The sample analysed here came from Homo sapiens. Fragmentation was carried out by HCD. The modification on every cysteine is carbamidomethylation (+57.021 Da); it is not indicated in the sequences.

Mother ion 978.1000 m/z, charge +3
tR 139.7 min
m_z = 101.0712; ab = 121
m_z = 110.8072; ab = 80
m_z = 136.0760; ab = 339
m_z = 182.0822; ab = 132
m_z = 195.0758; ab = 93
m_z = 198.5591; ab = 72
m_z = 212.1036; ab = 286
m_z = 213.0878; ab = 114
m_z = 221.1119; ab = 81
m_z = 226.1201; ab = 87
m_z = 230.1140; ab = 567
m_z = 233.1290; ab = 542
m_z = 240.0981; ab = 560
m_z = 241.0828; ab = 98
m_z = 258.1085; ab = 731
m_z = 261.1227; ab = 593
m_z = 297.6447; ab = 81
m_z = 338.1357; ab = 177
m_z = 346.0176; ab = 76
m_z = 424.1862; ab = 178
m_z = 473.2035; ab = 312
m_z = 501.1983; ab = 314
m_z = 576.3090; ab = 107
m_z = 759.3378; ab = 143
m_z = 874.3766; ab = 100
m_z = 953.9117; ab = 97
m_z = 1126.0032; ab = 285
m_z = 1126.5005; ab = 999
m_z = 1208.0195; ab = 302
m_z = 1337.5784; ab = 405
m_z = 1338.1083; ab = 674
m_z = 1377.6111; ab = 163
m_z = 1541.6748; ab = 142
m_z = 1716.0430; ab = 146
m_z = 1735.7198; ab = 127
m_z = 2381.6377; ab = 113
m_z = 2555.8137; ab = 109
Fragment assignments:
- y1, 182.0822
- y6, 759.3378
- y11, 1377.6111
- y18 2+, 1126.0032
- y21 2+, 1337.5784
- b2, 258.1085
- b2-H2O, 240.0981
- b2-NH3, 241.0828
- b3-NH3, 338.1357
- b4-NH3, 501.1983
- b18-H2O 2+, 1126.5005
- a1, 101.0712
- a2, 230.1140
- PQ internal, 226.1201
- PY-CO internal, 233.1290
- PY internal, 261.1227
- PYY internal, 424.1862
- imm(Y), 136.0760
Candidate: QEPYYPQQYGHYGYNQRPPYGYY at M+1 (confidence 25%) / QEPYYPQQYGHYGYN[+0.9840]QRPPYGYY (confidence 10%) / QEPYYPQQYGHYGYNQ[+0.9840]RPPYGYY (confidence 10%) / QEPYYPQ[+0.9840]QYGHYGYNQRPPYGYY (confidence 5%)